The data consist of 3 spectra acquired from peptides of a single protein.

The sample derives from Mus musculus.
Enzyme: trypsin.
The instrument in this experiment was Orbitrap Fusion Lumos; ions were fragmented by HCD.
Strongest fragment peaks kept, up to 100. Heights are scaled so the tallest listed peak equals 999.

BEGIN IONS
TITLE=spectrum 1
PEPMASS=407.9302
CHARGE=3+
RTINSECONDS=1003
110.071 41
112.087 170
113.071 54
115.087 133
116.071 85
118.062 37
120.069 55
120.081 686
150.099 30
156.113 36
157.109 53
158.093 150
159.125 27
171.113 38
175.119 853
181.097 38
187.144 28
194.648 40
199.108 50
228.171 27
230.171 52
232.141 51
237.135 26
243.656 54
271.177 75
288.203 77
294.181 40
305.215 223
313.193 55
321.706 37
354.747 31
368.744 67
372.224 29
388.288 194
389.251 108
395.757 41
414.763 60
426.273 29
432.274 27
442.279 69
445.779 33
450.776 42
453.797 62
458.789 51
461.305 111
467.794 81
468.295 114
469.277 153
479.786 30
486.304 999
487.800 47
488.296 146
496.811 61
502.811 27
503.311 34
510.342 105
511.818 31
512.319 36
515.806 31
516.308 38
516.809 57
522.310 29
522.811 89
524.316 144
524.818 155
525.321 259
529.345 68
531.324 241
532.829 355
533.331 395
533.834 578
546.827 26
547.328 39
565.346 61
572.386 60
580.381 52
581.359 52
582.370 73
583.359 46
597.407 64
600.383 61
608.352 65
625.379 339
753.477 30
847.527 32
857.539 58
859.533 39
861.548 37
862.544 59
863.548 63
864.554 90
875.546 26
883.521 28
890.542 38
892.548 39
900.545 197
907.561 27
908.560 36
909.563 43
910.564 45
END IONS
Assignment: FK[TMTpro]RPTLR (98%)
Ions assigned: y1 = 175.119, y2 = 288.203, y3 = 389.251, y4 = 486.304, y4++ = 243.656, y5++ = 321.706, b2 = 580.381, b3++ = 368.744, b5++ = 467.794, y1-H2O = 157.109, y1-NH3 = 158.093, y2-NH3 = 271.177, y3-NH3 = 372.224, y4-H2O = 468.295, y4-NH3 = 469.277, y5-NH3 = 625.379, y5-NH3++ = 313.193, y6-NH3++ = 529.345, b5-H2O++ = 458.789, R-NH3 immonium = 112.087, F immonium = 120.081, intact tag = 305.215

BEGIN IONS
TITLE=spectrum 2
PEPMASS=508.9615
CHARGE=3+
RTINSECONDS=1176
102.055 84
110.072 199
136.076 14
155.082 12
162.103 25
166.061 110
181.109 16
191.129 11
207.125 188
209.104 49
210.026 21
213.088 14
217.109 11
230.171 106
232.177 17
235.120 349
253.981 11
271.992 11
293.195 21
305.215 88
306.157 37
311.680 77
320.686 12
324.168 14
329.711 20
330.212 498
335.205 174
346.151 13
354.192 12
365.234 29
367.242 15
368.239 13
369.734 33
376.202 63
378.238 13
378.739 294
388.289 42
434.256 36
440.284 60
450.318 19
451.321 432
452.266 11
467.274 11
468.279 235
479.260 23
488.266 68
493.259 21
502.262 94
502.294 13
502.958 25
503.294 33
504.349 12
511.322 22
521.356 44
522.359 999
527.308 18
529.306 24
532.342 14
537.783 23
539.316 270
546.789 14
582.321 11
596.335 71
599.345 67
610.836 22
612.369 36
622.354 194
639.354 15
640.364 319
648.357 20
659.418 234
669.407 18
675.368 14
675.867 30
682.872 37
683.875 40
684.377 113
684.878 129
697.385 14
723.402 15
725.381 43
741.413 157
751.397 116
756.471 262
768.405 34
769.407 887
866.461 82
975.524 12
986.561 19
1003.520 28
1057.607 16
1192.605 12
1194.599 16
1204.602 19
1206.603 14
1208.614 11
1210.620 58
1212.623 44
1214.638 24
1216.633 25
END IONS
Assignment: [TMTpro]-YATEPHAK[TMTpro] (99%)
Ions assigned: y1 = 451.321, y2 = 522.359, y3 = 659.418, y3++ = 330.212, y4 = 756.471, y4++ = 378.739, y6 = 986.561, y7 = 1057.607, y7++ = 529.306, b1 = 468.279, b2 = 539.316, b3 = 640.364, b4 = 769.407, b5 = 866.461, b6 = 1003.520, b6++ = 502.262, b7++ = 537.783, y2-H2O = 504.349, y5-H2O++ = 434.256, b3-H2O = 622.354, b4-H2O = 751.397, b6-H2O++ = 493.259, a1 = 440.284, a2 = 511.322, a3 = 612.369, a4 = 741.413, a6 = 975.524, p-H2O+++ = 502.958, int. HA-CO = 181.109, int. PH-CO = 207.125, int. HA = 209.104, int. PH = 235.120, int. PHA = 306.157, E immonium = 102.055, H immonium = 110.072, Y immonium = 136.076, intact tag = 305.215, p-H2O+++ M+1 = 503.294

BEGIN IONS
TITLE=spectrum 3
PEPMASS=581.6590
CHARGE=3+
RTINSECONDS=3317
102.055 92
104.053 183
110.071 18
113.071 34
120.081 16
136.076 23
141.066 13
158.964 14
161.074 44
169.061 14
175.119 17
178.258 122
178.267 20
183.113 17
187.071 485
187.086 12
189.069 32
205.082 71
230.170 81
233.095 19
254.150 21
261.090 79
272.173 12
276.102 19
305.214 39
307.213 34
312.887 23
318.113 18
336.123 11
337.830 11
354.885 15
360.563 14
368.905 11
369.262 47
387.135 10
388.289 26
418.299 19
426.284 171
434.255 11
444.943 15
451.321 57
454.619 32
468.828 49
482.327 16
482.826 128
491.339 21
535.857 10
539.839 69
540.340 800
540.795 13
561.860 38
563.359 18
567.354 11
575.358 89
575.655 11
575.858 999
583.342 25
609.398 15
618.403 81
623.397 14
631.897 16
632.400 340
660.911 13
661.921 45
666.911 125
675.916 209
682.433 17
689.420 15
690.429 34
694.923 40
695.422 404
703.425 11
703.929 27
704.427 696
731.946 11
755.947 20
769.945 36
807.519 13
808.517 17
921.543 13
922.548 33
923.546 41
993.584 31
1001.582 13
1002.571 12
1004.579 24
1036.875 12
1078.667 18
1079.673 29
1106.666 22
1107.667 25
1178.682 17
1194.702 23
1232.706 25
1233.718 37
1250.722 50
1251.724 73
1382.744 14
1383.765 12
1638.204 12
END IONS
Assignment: [TMTpro]-K[TMTpro]NIDALSGMEG (99%)
Ions assigned: y2 = 205.082, y3 = 336.123, b1++ = 369.262, b2++ = 426.284, b3++ = 482.826, b4 = 1079.673, b4++ = 540.340, b5++ = 575.858, b6++ = 632.400, b7++ = 675.916, b8++ = 704.427, b9++ = 769.945, y2-H2O = 187.071, y3-H2O = 318.113, b6-H2O++ = 623.397, b7-H2O++ = 666.911, b8-H2O++ = 695.422, p-H2O+++ = 575.655, int. GM-CO = 161.074, int. GM = 189.069, int. ME-CO = 233.095, int. ME = 261.090, int. SGM = 276.102, E immonium = 102.055, M immonium = 104.053, intact tag = 305.214

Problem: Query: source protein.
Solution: Troponin I, cardiac muscle (Tnni3, P48787).

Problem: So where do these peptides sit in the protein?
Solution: YATEPHAK (30-37), FKRPTLR (140-146), KNIDALSGMEG (194-204).

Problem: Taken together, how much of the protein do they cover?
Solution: 26 out of 211 residues (12%).